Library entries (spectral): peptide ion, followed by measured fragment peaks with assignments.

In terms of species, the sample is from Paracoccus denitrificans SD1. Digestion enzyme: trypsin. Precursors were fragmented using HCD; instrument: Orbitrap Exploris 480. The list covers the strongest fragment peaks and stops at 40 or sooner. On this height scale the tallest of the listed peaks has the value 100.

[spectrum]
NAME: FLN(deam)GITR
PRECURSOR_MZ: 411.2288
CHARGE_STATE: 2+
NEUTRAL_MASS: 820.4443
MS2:
62.367 / 3%
70.066 / 12%
72.081 / 9%
84.082 / 2%
86.097 / 48% immonium L/I
97.366 / 1%
102.055 / 3%
110.072 / 3%
120.081 / 100% immonium F
129.102 / 2%
136.076 / 5%
147.113 / 2%
157.134 / 4%
175.119 / 7% y1
185.092 / 1%
201.123 / 2% LN(deam)-CO internal
213.087 / 1%
229.119 / 1% LN(deam) internal
233.165 / 58% a2
251.103 / 2%
259.140 / 6% y2-NH3
261.159 / 7% b2
276.167 / 3% y2
286.140 / 2% LN(deam)G internal
376.151 / 2%
446.272 / 29% y4
543.291 / 1% y5-H2O
544.275 / 2% y5-NH3
561.299 / 62% y5
674.383 / 13% y6
Confidence in the match: very high, 99%

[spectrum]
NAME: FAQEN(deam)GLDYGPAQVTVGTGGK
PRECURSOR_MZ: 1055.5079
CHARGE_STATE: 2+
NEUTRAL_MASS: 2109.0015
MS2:
174.160 / 5%
175.119 / 7%
191.118 / 14% a2
204.133 / 7% y2
219.112 / 21% b2
230.113 / 5% QE-CO internal
258.108 / 28% QE internal
261.155 / 26% y3
329.144 / 7% AQE internal
347.171 / 31% b3
362.203 / 13% y4
401.211 / 5% y5-H2O
413.129 / 12%
419.224 / 100% y5
451.265 / 12%
476.212 / 20% b4
518.292 / 40% y6
619.341 / 70% y7
718.409 / 37% y8
760.440 / 7%
761.350 / 7% b7
829.450 / 5% y9-NH3
846.465 / 14% y9
876.370 / 7% b8
882.428 / 6% y18^2
937.449 / 18% y19-H2O^2
940.483 / 46%
1014.560 / 55% y11
1038.479 / 7%
1039.432 / 5% b9
1047.009 / 7%
1071.579 / 99% y12
1234.649 / 52% y13
1235.636 / 19%
1349.669 / 56% y14
1462.738 / 19% y15
1519.777 / 26% y16
1634.802 / 50% y17
1763.836 / 8% y18
1764.846 / 14% y18+i
Confidence in the match: very high, 99%